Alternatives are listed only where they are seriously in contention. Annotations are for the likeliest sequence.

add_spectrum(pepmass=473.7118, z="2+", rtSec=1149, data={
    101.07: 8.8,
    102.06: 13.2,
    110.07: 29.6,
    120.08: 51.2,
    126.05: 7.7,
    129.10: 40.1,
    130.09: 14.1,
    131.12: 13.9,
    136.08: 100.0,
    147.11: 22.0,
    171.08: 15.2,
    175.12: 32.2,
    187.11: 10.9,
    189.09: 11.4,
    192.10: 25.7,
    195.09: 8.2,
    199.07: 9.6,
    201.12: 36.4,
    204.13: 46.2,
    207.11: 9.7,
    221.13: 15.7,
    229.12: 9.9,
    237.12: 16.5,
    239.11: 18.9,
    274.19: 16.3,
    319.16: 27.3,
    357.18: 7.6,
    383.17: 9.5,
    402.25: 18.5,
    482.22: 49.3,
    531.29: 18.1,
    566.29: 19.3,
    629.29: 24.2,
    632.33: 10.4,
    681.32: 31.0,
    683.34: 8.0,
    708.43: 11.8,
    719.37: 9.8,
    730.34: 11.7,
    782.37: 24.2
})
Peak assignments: {"y1": 147.11, "y2": 204.13, "y3": 319.16, "y4": 482.22, "y5": 629.29, "y6": 730.34, "y1-H2O": 129.10, "y1-NH3": 130.09, "y2-NH3": 187.11, "b2-H2O": 199.07, "a1": 102.06, "a2": 189.09, "imm(F)": 120.08, "imm(Y)": 136.08}
Proposed peptides: {"ESTFYDGK": "99%"}
Modifications: none
Chemical formula: C42H59N9O16
Share of listed intensity explained: 50%
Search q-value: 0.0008
From protein: S-methyl-5'-thioadenosine phosphorylase (LOC116299159, A0A6P8I522)

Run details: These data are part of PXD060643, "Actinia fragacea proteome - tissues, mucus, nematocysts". Material from Actinia fragacea was analysed. SDT lysis with sonication (tissues homogenised), FASP with trypsin digestion, C18 desalting; nano-LC-MS/MS on PepMap C18 column, Q Exactive HF, positive mode, data-dependent top-15 acquisition. Sample details: extract: SDT buffer protein extract, trypsin digest. Proteins were proteolysed with trypsin. The mass spectrometer used for acquisition was Q Exactive HF.